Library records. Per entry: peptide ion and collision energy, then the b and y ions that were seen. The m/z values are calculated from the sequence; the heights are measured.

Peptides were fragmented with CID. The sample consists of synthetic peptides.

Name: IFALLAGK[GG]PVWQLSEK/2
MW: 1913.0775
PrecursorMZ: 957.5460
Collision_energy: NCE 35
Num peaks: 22
332.197 14 b3
445.281 14 b4
513.311 7 b9++
558.365 7 b5
614.838 2 y9++
629.402 12 b6
643.349 4 y10++
678.867 3 y11++
686.424 10 b7
735.409 10 y12++
791.951 11 y13++
827.470 11 y14++
884.493 4 b15++
901.004 11 y15++
928.561 1 b8
1228.668 61 y9
1285.690 100 y10
1310.762 5 b11
1356.727 51 y11
1469.811 14 y12
1582.895 1 y13
1767.979 1 b15

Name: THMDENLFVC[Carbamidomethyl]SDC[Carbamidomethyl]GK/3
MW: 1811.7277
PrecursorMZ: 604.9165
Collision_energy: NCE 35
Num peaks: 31
204.134 2 y2
239.114 1 b2
240.100 2 y4++
243.094 2 b4++
363.631 19 y6++
364.165 11 y3
413.165 32 y7++
421.179 20 b7++
479.192 12 y4
485.181 7 b4
486.699 45 y8++
494.713 60 b8++
543.241 5 y9++
544.247 82 b9++
566.224 32 y5
614.224 3 b5
624.263 13 b10++
664.784 1 y11++
667.779 14 b11++
722.298 2 y12++
725.292 5 b12++
726.255 100 y6
728.267 16 b6
787.818 2 y13++
805.308 11 b13++
825.323 65 y7
833.818 7 b14++
841.351 45 b7
972.391 18 y8
988.419 32 b8
1087.488 9 b9

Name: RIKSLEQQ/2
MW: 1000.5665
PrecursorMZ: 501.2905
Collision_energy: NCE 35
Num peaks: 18
147.076 11 y1
243.163 6 b4++
270.192 9 b2
275.135 12 y2
299.705 3 b5++
364.227 6 b6++
398.287 34 b3
404.178 5 y3
423.240 22 y7++
428.256 36 b7++
485.319 19 b4
517.262 3 y4
598.404 31 b5
604.294 9 y5
727.446 100 b6
732.389 8 y6
845.473 2 y7
855.505 83 b7

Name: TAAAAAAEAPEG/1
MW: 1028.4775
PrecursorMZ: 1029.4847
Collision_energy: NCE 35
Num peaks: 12
386.203 1 b5
457.241 5 b6
528.278 7 b7
573.251 2 y6
644.289 1 y7
657.320 29 b8
715.326 1 y8
728.357 100 b9
786.363 1 y9
825.410 2 b10
857.400 6 y10
954.453 9 b11

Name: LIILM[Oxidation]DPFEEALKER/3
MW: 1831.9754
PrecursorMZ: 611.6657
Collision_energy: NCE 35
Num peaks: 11
227.175 9 b2
340.259 5 b3
453.344 2 b4
559.796 6 y9++
600.379 2 b5
617.309 1 y10++
690.827 25 y11++
715.406 2 b6
747.369 36 y12++
803.911 100 y13++
860.453 2 y14++

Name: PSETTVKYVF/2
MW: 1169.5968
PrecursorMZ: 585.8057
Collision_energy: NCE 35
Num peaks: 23
166.086 5 y1
185.092 8 b2
265.155 15 y2
314.135 15 b3
378.718 1 y6++
415.182 19 b4
428.218 6 y3
429.242 3 y7++
453.732 25 b8++
493.763 5 y8++
503.266 100 b9++
516.230 14 b5
537.279 1 y9++
556.313 35 y4
615.298 63 b6
655.381 24 y5
743.393 25 b7
756.429 22 y6
857.477 25 y7
906.457 37 b8
986.519 24 y8
1005.525 72 b9
1073.551 16 y9

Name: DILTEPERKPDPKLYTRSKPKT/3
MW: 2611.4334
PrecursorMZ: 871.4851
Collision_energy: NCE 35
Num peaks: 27
342.202 1 b3
345.213 5 y3
547.322 2 y9++
590.322 2 b10++
611.369 2 y10++
647.836 28 b11++
659.896 97 y11++
716.441 1 y6
760.409 4 b13++
765.936 3 y13++
798.388 1 b7
817.489 5 y7
829.983 1 y14++
908.034 5 y15++
954.489 4 b8
980.552 8 y8
1021.081 17 y17++
1027.057 1 b17++
1082.584 3 b9
1085.603 4 y18++
1093.636 11 y9
1134.621 26 b19++
1136.126 9 y19++
1179.637 5 b10
1192.668 3 y20++
1294.664 100 b11
1318.784 22 y11

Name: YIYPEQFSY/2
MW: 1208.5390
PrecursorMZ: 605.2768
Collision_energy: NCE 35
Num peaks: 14
182.081 17 y1
269.113 22 y2
277.155 43 b2
416.182 46 y3
440.218 56 b3
537.271 3 b4
544.240 18 y4
666.313 20 b5
673.283 2 y5
770.336 100 y6
794.372 65 b6
933.399 8 y7
941.440 31 b7
1028.472 57 b8

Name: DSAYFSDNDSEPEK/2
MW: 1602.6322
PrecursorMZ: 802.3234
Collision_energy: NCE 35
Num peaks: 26
274.103 9 b3
276.155 1 y2
373.208 65 y3
409.680 7 y7++
437.167 21 b4
502.251 10 y4
510.709 1 y9++
584.235 31 b5
589.283 9 y5
665.775 22 y11++
671.267 13 b6
701.294 22 y12++
704.310 8 y6
744.810 3 y13++
786.294 12 b7
818.353 12 y7
900.337 2 b8
933.380 20 y8
1015.364 8 b9
1020.412 100 y9
1102.396 6 b10
1167.480 94 y10
1231.439 59 b11
1328.491 2 b12
1330.543 16 y11
1457.534 7 b13

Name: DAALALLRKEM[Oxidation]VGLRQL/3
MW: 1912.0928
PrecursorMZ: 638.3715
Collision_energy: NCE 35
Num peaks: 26
187.071 3 b2
258.108 14 b3
343.221 1 y6++
371.193 5 b4
416.262 2 y3
442.230 6 b5
529.346 3 y4
541.322 4 b10++
545.308 3 y9++
555.314 10 b6
586.367 9 y5
614.840 2 b11++
623.358 6 y10++
664.374 1 b12++
679.900 14 y11++
685.436 5 y6
736.443 42 y12++
771.961 100 y13++
824.499 3 b8
827.477 4 b15++
828.503 39 y14++
832.471 14 y7
864.022 24 y15++
891.506 1 b16++
952.594 3 b9
961.514 2 y8